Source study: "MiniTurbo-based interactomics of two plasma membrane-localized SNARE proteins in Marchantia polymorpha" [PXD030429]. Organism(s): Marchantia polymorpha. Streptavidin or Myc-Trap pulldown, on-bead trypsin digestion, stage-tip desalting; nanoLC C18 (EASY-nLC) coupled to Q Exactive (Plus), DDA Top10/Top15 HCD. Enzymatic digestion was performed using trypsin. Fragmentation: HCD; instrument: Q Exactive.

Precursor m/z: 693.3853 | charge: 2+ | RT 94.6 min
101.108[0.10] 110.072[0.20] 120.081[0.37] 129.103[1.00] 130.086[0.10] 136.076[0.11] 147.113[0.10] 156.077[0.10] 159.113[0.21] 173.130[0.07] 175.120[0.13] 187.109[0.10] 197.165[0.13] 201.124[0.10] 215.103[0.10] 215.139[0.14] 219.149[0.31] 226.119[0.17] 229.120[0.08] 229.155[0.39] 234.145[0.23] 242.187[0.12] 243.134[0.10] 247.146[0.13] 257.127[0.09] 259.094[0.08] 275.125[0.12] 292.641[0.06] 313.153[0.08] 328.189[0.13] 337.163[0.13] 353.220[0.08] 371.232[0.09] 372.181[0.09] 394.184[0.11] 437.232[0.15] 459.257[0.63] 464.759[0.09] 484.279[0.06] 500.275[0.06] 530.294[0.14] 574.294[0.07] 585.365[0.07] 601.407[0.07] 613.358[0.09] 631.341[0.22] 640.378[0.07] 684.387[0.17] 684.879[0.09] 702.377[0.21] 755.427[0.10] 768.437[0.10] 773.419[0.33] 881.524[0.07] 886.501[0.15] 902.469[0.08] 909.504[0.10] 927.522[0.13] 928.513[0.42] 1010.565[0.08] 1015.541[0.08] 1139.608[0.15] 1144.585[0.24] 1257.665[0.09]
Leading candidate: KLEELAATAPQSK
Estimated confidence: 0.99
Modified residues: none | Mass error: -0.1 ppm | Intensity explained: 48% | Bonds covered: 11 of 12 | From protein: Ribosomal protein/NADH dehydrogenase domain-containing protein (MARPO_0012s0093, A0A2R6XJ62) | Species: Marchantia polymorpha | Precursor neutral mass: 1384.756 Da | Order not fixed by the main ion series: P10-Q11
Labelled peaks: [(147.11, "y1 +K"), (234.15, "y2 +S"), (459.26, "y4 +PQ"), (530.29, "y5 +A"), (631.34, "y6 +T"), (702.38, "y7 +A"), (773.42, "y8 +A"), (886.50, "y9 +L"), (1015.54, "y10 +E"), (1144.59, "y11 +E"), (1257.67, "y12 +L"), (242.19, "b2 +KL"), (371.23, "b3 +E"), (500.28, "b4 +E"), (613.36, "b5 +L"), (684.39, "b6 +A"), (755.43, "b7 +A"), (927.52, "b9 +TA"), (129.10, "y1-H2O"), (130.09, "y1-NH3"), (353.22, "b3-H2O"), (909.50, "b9-H2O"), (101.11, "a1"), (585.37, "a5"), (684.88, "p-NH3 2+"), (313.15, "internal PQS")]